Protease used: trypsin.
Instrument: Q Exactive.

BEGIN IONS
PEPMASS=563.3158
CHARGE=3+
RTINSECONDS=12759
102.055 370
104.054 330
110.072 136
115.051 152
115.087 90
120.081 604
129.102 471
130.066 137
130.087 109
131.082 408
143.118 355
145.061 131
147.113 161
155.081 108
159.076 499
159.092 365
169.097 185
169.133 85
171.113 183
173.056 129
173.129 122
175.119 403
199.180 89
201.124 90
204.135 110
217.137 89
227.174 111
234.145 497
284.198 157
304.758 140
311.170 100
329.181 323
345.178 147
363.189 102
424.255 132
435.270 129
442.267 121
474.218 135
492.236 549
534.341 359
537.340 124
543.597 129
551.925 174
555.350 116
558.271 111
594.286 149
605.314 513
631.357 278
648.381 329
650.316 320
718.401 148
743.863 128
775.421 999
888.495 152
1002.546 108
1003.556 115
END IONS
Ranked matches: {"SALGILMNLGLIEESK": 0.99}
Modified residues: none
Formula: C74H130N18O24S
Explained intensity: 60%
Bond coverage: 13 of 15
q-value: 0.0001
Marked peaks:
775.421  y7
492.236  y4
605.314  y5
159.076  b2
234.145  y2
129.102  y1-H2O
131.082  a2
102.055  imm. E
143.118  LG-CO internal
104.054  imm. M
329.181  b4
171.113  LG internal
147.113  y1
284.198  LGI internal
888.495  y8
718.401  y6
345.178  y3-H2O
474.218  y4-H2O
424.255  b5-H2O
537.340  b6-H2O
442.267  b5
555.350  b6
1003.556  y9 iso1
227.174  IL internal
130.087  y1-NH3
1002.546  y9
363.189  y3
311.170  b4-H2O
199.180  IL-CO internal